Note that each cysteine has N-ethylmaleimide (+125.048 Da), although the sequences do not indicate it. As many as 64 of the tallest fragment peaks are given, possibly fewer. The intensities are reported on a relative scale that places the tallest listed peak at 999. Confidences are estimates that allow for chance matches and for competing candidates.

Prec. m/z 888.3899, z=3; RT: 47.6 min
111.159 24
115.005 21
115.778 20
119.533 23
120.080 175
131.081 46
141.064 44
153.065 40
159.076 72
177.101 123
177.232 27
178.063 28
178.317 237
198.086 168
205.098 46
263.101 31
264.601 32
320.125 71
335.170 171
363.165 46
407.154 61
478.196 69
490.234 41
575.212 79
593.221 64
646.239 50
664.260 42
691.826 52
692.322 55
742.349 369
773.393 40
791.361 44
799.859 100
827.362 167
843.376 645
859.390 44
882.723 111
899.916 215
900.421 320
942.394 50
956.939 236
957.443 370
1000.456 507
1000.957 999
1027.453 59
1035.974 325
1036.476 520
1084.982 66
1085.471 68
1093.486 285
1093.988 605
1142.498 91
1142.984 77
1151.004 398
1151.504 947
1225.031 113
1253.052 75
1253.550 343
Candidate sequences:
#1 ASGFDDASNISDTGNRLDSSYGGGSGR - confident, 99%
Modifications: none
Formula: C106H163N35O46
Monoisotopic mass: 2662.1491 Da
Error: -0.5 ppm
Share of listed intensity explained: 88%
Bonds covered: 14 of 26
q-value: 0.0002
Protein match: Uncharacterized protein (FGENESH: predicted gene_1.258, A0A0K3C6X4)
Fragment assignments: immonium F (120.080), a2 (131.081), b2-H2O (141.064), b2 (159.076), internal GF-CO (177.101), b3-H2O (198.086), internal GF (205.098), internal FD (263.101), internal GFD (320.125), a4 (335.170), b4 (363.165), internal SGFD (407.154), b5 (478.196), y6 (490.234), b6-H2O (575.212), b6 (593.221), b7-H2O (646.239), b7 (664.260), y14^2 (691.826), y14^2 isotope (692.322), y15^2 (742.349), y16^2 (799.859), y9 (827.362), y17^2 (843.376), parent-NH3^3 (882.723), y18^2 (899.916), y18^2 isotope (900.421), y10 (942.394), y19^2 (956.939), y19^2 isotope (957.443), y20^2 (1000.456), y20^2 isotope (1000.957), y21-NH3^2 (1027.453), y21^2 (1035.974), y21^2 isotope (1036.476), y22-NH3^2 (1084.982), y22^2 (1093.486), y22^2 isotope (1093.988), y23-NH3^2 (1142.498), y23^2 (1151.004), y23^2 isotope (1151.504), y25^2 (1253.052)

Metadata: Species listed for the study: Yarrowia lipolytica and Rhodotorula toruloides. The sample: strain: IFO0880; material: cells; method: label-free data-dependent acquisition, Orbitrap Fusion Lumos. The digestion used trypsin. Spectra were acquired by HCD fragmentation.